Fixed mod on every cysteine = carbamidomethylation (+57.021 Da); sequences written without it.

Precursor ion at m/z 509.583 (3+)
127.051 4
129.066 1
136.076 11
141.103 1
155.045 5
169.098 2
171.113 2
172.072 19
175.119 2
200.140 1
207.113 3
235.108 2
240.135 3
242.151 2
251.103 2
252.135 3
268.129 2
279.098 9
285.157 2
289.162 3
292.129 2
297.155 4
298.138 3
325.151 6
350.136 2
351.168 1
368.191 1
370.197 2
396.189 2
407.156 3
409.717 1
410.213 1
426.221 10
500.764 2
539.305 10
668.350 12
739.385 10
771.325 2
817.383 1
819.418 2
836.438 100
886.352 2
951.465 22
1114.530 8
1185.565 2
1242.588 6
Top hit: GNLGAYDPAEIHNR [0.99]
Modifications: none
Molecular formula: C65H99N21O22
Bond coverage: 12 of 13
Source protein: Protein cornichon homolog 4 (LOC113501136, A0A7E5WC37)
Protein positions: 94-107
Organism: Trichoplusia ni
Measured neutral mass: 1525.727 Da
Annotated peaks:
129.066	int. GA
136.076	imm. Y
141.103	int. PA-28
155.045	b(2)-17
169.098	int. PA
171.113	int. LG
172.072	b(2)
175.119	y(1)
207.113	int. AY-28
235.108	int. AY
242.151	int. LGA
251.103	int. YD-28
268.129	b(3)-17
279.098	int. YD
285.157	b(3)
289.162	y(2)
292.129	int. GAY
298.138	int. PAE
325.151	b(4)-17
350.136	int. AYD
370.197	y(6)^2+
396.189	b(5)-17
407.156	int. GAYD
409.717	y(7)-18^2+
410.213	y(7)-17^2+
426.221	y(3)
539.305	y(4)
668.350	y(5)
739.385	y(6)
771.325	b(8)-17
819.418	y(7)-17
836.438	y(7)
951.465	y(8)
1114.530	y(9)
1185.565	y(10)
1242.588	y(11)

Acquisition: Species listed for the study: Spodoptera frugiperda and Trichoplusia ni. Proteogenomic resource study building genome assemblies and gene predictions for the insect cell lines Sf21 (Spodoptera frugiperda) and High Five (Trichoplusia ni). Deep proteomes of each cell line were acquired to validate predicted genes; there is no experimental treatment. Sample conditions: strain: High Five; material: cells; extract: tryptic peptides, high pH reversed-phase prefractionated; method: MaxQuant Andromeda peak list, HCD FTMS. Proteolysis: trypsin. Note that fragments of known charge are reported as if singly charged.